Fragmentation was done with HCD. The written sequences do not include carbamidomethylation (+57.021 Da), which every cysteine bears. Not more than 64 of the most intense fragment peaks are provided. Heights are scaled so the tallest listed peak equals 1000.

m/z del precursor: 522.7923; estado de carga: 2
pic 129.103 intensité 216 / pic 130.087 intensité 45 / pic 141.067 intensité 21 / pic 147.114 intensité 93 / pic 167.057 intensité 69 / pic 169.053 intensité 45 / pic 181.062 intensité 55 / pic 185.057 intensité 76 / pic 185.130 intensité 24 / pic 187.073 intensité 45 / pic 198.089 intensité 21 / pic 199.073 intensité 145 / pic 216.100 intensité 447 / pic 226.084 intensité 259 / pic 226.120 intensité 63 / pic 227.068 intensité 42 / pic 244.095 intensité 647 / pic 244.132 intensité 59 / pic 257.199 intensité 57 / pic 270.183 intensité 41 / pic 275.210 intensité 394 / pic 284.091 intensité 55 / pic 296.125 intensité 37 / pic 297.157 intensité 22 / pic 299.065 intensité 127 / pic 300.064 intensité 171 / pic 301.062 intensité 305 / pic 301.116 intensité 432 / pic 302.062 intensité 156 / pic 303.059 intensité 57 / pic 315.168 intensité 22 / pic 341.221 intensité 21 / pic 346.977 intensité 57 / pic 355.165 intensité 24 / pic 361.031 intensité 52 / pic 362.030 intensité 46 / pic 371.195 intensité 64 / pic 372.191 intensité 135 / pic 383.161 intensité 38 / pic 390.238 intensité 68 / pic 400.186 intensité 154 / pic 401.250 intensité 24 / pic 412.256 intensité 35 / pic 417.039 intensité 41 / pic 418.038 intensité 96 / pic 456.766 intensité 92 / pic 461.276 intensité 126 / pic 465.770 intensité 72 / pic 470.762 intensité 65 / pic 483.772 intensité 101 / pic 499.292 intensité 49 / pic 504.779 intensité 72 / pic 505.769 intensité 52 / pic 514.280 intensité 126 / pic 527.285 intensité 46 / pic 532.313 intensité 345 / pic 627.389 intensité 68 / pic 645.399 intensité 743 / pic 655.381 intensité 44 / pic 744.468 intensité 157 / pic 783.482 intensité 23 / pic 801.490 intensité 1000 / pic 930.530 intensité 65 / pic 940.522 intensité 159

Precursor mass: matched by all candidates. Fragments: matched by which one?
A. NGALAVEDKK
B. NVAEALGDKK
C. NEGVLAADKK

C, namely NEGVLAADKK. For the b and y ions, the match counts are 5 for A, 5 for B and 14 for C.

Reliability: 99%
Ions assigned: 147.11 = y1, 275.21 = y2, 390.24 = y3, 461.28 = y4, 532.31 = y5, 645.40 = y6, 744.47 = y7, 801.49 = y8, 401.25 = y8++, 930.53 = y9, 465.77 = y9++, 244.10 = b2, 301.12 = b3, 400.19 = b4, 129.10 = y1-H2O, 130.09 = y1-NH3, 257.20 = y2-H2O, 627.39 = y6-H2O, 783.48 = y8-H2O, 456.77 = y9-H2O++, 226.08 = b2-H2O, 227.07 = b2-NH3, 284.09 = b3-NH3, 383.16 = b4-NH3, 216.10 = a2, 372.19 = a4, 514.28 = p-NH3++, 185.13 = int(LA), 187.07 = int(EG), 244.13 = int(DK), 270.18 = int(GVL), 315.17 = int(ADK), 341.22 = int(GVLA), 371.20 = int(LAAD)